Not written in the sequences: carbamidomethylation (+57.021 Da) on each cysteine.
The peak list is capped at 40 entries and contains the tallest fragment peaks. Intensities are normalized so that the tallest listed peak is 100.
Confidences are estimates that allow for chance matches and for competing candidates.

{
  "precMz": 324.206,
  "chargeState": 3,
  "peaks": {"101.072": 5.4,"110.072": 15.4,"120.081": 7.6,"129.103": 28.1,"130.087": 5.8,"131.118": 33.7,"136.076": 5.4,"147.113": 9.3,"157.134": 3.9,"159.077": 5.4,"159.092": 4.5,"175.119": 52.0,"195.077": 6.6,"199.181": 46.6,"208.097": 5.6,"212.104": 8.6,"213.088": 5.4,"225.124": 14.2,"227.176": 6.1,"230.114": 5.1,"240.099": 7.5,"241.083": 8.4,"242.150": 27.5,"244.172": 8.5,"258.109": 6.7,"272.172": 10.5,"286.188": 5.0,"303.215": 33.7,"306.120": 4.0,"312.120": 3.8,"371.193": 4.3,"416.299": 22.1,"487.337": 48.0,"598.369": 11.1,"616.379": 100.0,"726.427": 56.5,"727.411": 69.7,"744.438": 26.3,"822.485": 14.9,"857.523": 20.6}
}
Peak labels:
101.072 → imm Q
175.119 → y1
199.181 → a2
227.176 → b2
230.114 → int QE-CO
240.099 → int QE-H2O
242.150 → int LQ
244.172 → y4^2+
258.109 → int QE
286.188 → y2-NH3
303.215 → y2
371.193 → int LQE
416.299 → y3
487.337 → y4
598.369 → y5-H2O
616.379 → y5
726.427 → y6-H2O
727.411 → y6-NH3
744.438 → y6
857.523 → y7
Potential peptides:
  LLQEALKR	99%
Modifications: none
Calculated monoisotopic mass: 969.5971 Da
Cleavages seen: 7 of 7
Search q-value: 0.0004
Taxon: Mus musculus
Measured neutral mass: 969.596 Da
Residues whose order the peaks leave open: none

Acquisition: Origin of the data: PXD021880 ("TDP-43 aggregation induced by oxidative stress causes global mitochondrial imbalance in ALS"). The biological source of the sample is Mus musculus. Digestion was done with trypsin. The experiment used Q Exactive HF as its mass spectrometer. The peak lists were processed by MaxQuant, which moves fragments of known charge to their 1+ m/z.